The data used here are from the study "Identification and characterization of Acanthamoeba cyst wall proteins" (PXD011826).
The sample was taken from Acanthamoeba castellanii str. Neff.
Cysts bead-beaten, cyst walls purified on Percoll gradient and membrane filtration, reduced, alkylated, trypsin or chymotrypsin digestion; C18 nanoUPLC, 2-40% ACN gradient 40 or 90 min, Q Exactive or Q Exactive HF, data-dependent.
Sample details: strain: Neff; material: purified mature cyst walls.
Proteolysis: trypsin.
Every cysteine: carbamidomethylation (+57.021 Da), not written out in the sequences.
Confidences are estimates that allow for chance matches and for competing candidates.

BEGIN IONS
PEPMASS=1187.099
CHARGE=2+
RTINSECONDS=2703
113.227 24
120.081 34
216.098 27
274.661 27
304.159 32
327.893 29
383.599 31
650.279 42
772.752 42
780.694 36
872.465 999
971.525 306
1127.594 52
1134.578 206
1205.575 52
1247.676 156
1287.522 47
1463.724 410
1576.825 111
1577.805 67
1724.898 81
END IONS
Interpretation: SQETGFFLSELYVPLNMLER [fairly confident]
Mods: none; Bonds covered: 9 of 19; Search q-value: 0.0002; Observed mass: 2372.183 Da; Residues the ladder does not order: S1-Q2, E3-F6, S9-E10, P14-L18, E19-R20
Labelled peaks:
872.465	y7
1463.724	y12
971.525	y8
1134.578	y9
1247.676	y10
1576.825	y13
650.279	b6
120.081	Imm-F
304.159	y2
216.098	b2